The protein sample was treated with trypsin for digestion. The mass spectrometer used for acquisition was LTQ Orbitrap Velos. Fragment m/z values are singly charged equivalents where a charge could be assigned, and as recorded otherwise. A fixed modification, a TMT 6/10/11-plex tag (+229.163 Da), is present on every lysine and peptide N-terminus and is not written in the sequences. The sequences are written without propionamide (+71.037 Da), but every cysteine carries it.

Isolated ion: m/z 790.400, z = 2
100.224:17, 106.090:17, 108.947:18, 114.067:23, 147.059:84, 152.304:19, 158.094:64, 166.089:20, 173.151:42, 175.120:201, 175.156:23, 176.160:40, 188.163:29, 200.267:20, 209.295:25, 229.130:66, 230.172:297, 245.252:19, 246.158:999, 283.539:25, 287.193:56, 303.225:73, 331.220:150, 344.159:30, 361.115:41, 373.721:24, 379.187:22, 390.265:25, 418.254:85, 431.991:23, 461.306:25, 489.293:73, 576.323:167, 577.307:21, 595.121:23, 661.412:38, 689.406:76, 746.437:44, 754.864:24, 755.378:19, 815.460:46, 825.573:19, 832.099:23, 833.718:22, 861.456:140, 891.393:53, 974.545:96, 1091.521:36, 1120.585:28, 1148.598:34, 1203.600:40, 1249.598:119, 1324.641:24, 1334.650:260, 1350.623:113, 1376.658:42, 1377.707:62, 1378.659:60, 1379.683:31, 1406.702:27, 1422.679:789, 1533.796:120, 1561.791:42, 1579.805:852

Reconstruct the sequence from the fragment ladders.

The precursor, m/z 790.400 with charge state 2+, has neutral mass 1578.785 Da.

y ions, from the C-terminus, starting at water plus a proton (19.018):
y1 175.120: +156.102 = R
y2 246.158: +71.038 = A
y 891.393: +645.235 = a gap of unknown composition
y 1091.521: +200.128 = a gap (could be L/I + S, or T + V, in either order)
y 1249.598: +158.077 = a gap (could be A + S, or G + T, in either order)
Spacing between the final y ion and MH+: 330.19 = T with the terminal +229.16

b series, read from the N-terminus, starting from a proton (1.007):
b1 331.220: +330.213 = T with the terminal +229.16
b2 418.254: +87.034 = S
b3 489.293: +71.039 = A
b4 576.323: +87.030 = S
b5 689.406: +113.083 = L/I
b6 746.437: +57.031 = G
b7 861.456: +115.019 = possibly D
b8 974.545: +113.089 = L/I
b9 1148.598: +174.053 = C(+71.04)
b11 1334.650: +186.052 = a gap (could be A + D, or E + G, in either order)
From the end of the b ladder to the whole peptide (MH+, less water): 227.13 = a gap (could be A + R, or L/I + N, or Q + V, in either order)

Partial sequence: TSASLG(115.019 Da)LC(186.052 Da)AR. I and L are not distinguished.

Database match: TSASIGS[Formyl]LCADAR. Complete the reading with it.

115.019 Da is S[Formyl], whose residues add up to 115.027.
186.052 Da is AD, whose residues add up to 186.064.
Its calculated mass is 1578.787 Da, and the precursor gives 1578.785.

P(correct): 0.90
Explained peaks:
* 175.120 = y1 +R
* 246.158 = y2 +A
* 891.393 = y8
* 1091.521 = y10 +SI
* 1249.598 = y12 +SA
* 331.220 = b1 +T
* 418.254 = b2 +S
* 489.293 = b3 +A
* 576.323 = b4 +S
* 689.406 = b5 +I
* 746.437 = b6 +G
* 861.456 = b7 +S[Formyl]
* 974.545 = b8 +L
* 1148.598 = b9 +C
* 1334.650 = b11 +AD
* 158.094 = y1-NH3
* 229.130 = y2-NH3
* 344.159 = y3-NH3
* 303.225 = a1
* 390.265 = a2
* 661.412 = a5
* 1579.805 = precursor
* 230.172 = tag ion